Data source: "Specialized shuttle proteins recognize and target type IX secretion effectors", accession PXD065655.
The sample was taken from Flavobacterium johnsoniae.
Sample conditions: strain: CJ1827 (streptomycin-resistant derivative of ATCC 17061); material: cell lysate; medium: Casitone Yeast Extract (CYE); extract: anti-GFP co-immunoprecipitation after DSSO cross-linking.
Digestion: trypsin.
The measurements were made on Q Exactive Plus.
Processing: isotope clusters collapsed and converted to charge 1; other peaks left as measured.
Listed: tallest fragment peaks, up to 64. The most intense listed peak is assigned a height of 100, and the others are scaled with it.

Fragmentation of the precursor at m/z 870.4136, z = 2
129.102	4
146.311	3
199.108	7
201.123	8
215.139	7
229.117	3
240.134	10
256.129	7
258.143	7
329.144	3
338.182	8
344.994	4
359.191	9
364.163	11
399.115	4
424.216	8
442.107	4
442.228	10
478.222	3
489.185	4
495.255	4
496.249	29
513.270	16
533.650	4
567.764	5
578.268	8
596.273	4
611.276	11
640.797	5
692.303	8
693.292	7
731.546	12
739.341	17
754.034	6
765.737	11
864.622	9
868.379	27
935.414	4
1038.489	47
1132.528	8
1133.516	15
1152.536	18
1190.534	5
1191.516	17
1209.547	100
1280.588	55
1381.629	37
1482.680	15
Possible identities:
1) GSITTAGNGLEQDGTYR [0.99]
Theoretical neutral mass: 1738.8122 Da; Error: +0.3 ppm; Explained intensity: 73%; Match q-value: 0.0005; Protein match: Hypothetical lipoprotein (Fjoh_4268, A5FBZ6); Organism: Flavobacterium johnsoniae; Residues whose order the peaks leave open: G1-I3, G9-L10, G14-T15, Y16-R17
Fragment assignments:
129.102	4 <n/a>
146.311	3 <n/a>
199.108	7 <n/a>
201.123	8 <int(SI)>
215.139	7 <int(IT)>
229.117	3 <n/a>
240.134	10 <b3-H2O>
256.129	7 <n/a>
258.143	7 <b3>
329.144	3 <n/a>
338.182	8 <y2>
344.994	4 <n/a>
359.191	9 <b4>
364.163	11 <n/a>
399.115	4 <n/a>
424.216	8 <n/a>
442.107	4 <n/a>
442.228	10 <b5-H2O>
478.222	3 <n/a>
489.185	4 <n/a>
495.255	4 <n/a>
496.249	29 <y4>
513.270	16 <b6-H2O>
533.650	4 <n/a>
567.764	5 <y10-H2O²⁺>
578.268	8 <n/a>
596.273	4 <y11-H2O²⁺>
611.276	11 <y5>
640.797	5 <y12²⁺>
692.303	8 <n/a>
693.292	7 <n/a>
731.546	12 <n/a>
739.341	17 <y6>
754.034	6 <n/a>
765.737	11 <n/a>
864.622	9 <n/a>
868.379	27 <y7>
935.414	4 <n/a>
1038.489	47 <y9>
1132.528	8 <n/a>
1133.516	15 <n/a>
1152.536	18 <y10>
1190.534	5 <n/a>
1191.516	17 <y11-H2O>
1209.547	100 <y11>
1280.588	55 <y12>
1381.629	37 <y13>
1482.680	15 <y14>